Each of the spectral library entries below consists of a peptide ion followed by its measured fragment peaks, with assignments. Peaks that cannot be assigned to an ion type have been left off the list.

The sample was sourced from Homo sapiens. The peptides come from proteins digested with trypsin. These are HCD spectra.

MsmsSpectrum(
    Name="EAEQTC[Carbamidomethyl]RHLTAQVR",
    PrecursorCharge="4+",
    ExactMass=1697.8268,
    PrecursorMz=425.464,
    moz=np.array([173.092,175.119,183.076,274.188,385.223,402.246,414.555,457.244,473.284,500.255,557.304,570.808,574.332,604.779,621.329,676.848,687.415]),
    rel_int=np.array([15,26,33,27,15,24,16,11,49,18,16,17,100,11,34,13,27]),
    label=["a(2)","y(1)","b(2)-H2O","y(2)","y(3)-NH3","y(3)","y(10)+++","y(11)+++","y(4)","y(12)+++","y(5)-NH3","y(9)++","y(5)","b(10)-H2O++","y(10)++","y(11)-NH3++","y(6)"]
)
Confidence in the match: 99%

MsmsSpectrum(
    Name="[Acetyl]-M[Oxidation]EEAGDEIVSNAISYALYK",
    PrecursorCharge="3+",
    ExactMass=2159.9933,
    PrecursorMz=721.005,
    moz=np.array([129.102,130.086,136.075,147.113,162.058,190.053,241.082,259.093,273.118,310.175,312.118,319.096,330.129,373.136,423.262,448.137,494.295,519.172,657.355,691.217,744.401,857.480,928.507,1042.552,1129.596,1228.658]),
    rel_int=np.array([9,4,19,7,5,100,4,22,8,11,8,8,26,8,5,27,11,8,9,7,48,55,9,20,47,21]),
    label=["y(1)-H2O","y(1)-NH3","Y immonium","y(1)","a(1)","b(1)","internal EE-H2O","internal EE","internal SNA","y(2)","internal EEA-H2O","b(2)","internal EEA","internal EAGD","y(3)","b(3)","y(4)","b(4)","y(5)","b(6)","y(6)","y(7)","y(8)","y(9)","y(10)","y(11)"]
)
Confidence in the match: 99%